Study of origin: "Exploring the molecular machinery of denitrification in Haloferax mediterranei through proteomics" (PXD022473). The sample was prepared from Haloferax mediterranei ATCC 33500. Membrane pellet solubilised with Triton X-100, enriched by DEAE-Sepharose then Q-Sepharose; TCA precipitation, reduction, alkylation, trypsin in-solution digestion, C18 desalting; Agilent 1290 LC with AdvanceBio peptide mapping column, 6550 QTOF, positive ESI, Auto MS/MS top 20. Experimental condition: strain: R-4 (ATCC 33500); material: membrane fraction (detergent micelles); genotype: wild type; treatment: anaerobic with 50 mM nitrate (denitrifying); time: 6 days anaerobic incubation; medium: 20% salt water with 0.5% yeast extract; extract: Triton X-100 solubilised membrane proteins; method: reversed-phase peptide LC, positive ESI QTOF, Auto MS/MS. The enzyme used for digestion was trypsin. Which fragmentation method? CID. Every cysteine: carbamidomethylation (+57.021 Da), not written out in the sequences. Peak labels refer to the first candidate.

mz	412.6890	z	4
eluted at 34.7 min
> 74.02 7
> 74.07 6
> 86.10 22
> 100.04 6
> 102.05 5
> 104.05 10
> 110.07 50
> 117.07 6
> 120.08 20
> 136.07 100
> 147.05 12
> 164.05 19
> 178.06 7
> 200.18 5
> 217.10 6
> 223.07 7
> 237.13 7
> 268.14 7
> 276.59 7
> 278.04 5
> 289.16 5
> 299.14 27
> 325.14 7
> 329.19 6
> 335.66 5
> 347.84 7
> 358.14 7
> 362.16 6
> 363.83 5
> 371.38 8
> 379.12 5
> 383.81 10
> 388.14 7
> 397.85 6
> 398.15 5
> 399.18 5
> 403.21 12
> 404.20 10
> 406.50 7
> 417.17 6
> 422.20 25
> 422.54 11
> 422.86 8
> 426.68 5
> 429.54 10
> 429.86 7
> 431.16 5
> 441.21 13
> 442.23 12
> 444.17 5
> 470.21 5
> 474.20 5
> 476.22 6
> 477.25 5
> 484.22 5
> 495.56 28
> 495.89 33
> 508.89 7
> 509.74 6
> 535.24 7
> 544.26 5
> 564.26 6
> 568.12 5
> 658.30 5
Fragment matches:
289.16 → y3 +GGR
403.21 → y4 +N
442.23 → y8^2
564.26 → y10^2 +ED
422.20 → y11^3 +H
441.21 → y12^3 +G
495.56 → y13^3 +Y
299.14 → a2
86.10 → Imm-L/I
102.05 → Imm-E
104.05 → Imm-M
110.07 → Imm-H
136.07 → Imm-Y
Candidates:
1. YYGHEDVHLMNGGR, 98%
Formula: C71H102N22O22S | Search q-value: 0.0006